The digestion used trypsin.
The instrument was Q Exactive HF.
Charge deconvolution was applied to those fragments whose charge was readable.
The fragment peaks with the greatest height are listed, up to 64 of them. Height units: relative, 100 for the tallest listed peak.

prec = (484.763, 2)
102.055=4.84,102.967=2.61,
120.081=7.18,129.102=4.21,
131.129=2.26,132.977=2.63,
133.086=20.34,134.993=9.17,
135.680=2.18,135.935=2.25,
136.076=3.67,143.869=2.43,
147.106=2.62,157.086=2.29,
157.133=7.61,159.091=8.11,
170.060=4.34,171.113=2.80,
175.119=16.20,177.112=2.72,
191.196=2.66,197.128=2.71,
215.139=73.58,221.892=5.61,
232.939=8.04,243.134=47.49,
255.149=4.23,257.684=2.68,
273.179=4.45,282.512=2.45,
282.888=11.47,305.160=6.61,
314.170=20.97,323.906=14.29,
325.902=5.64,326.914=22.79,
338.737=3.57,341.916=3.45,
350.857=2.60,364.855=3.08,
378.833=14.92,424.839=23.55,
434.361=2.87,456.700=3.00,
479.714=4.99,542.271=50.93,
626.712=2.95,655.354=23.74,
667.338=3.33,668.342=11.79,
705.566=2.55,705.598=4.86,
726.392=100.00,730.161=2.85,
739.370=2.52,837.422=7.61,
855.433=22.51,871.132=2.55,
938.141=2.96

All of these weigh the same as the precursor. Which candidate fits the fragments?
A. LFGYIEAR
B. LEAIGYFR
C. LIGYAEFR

B: LEAIGYFR.

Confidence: 99%
Peak labels: 175.119 is y1 | 542.271 is y4 | 655.354 is y5 | 726.392 is y6 | 855.433 is y7 | 243.134 is b2 | 314.170 is b3 | 305.160 is y2-NH3 | 837.422 is y7-H2O | 215.139 is a2 | 171.113 is int(IG) | 102.055 is Imm-E | 120.081 is Imm-F | 136.076 is Imm-Y